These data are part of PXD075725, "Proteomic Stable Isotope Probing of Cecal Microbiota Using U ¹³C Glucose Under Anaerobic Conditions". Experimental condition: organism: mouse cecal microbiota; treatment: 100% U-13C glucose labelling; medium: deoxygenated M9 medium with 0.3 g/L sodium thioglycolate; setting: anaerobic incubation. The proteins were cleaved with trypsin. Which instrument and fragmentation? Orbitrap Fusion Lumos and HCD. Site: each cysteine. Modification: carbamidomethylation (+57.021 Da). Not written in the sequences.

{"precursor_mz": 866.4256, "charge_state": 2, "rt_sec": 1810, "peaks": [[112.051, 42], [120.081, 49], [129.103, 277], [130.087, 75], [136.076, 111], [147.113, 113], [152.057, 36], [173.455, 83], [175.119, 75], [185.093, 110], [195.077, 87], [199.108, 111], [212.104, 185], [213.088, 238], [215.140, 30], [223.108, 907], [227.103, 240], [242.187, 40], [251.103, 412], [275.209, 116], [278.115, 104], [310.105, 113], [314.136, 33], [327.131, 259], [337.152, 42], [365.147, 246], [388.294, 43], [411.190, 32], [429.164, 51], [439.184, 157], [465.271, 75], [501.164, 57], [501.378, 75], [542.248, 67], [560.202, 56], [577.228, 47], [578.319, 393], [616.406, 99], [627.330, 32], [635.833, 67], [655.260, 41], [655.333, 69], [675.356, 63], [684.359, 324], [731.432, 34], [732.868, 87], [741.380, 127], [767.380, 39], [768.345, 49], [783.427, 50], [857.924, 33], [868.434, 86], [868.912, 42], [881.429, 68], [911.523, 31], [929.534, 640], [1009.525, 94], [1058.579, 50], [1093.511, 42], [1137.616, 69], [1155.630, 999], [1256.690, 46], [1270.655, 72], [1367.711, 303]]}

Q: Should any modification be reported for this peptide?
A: None to report.

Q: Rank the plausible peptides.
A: {"SYNPDPEPTDDLLKK": "99%"}

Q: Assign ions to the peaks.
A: 1155.630 is y10, 223.108 is a2, 929.534 is y8, 251.103 is b2, 578.319 is y10^2+, 684.359 is y12^2+, 1367.711 is y12, 129.103 is y1-18, 327.131 is NPD internal, 365.147 is b3, 227.103 is PE internal, 213.088 is PD internal, 212.104 is NP internal, 439.184 is PDPE internal, 741.380 is y13^2+, 275.209 is y2, 147.113 is y1, 136.076 is immonium Y, 199.108 is PT internal, 185.093 is PD-28 internal, 278.115 is YN internal, 616.406 is y5, 732.868 is y13-17^2+, 130.087 is y1-17, 501.378 is y4, 465.271 is y8^2+, 1270.655 is y11, 655.333 is PTDDLL internal, 1137.616 is y10-18, 635.833 is y11^2+, 542.248 is PTDDL internal, 675.356 is y12-18^2+, 560.202 is b5-17, 429.164 is PTDD internal, 1058.579 is y9, 577.228 is b5, 388.294 is y3, 337.152 is a3, 655.260 is PEPTDD internal, 242.187 is LK internal, 731.432 is y6, 857.924 is precursor-17^2+, 314.136 is PTD internal, 911.523 is y8-18

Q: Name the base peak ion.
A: The peak at m/z 1155.630 is assigned to y10, which represents the last 10 residues (PEPTDDLLKK), charge 1+.

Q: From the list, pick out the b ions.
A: b2, b3 and b5.

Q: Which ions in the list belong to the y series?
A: y1, y2, y3, y4, y5, y6, y8, y9, y10, y11, y12 and y13.

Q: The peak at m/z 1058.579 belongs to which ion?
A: The peak at m/z 1058.579 comes from y9, that is, the last 9 residues (EPTDDLLKK), charge 1+.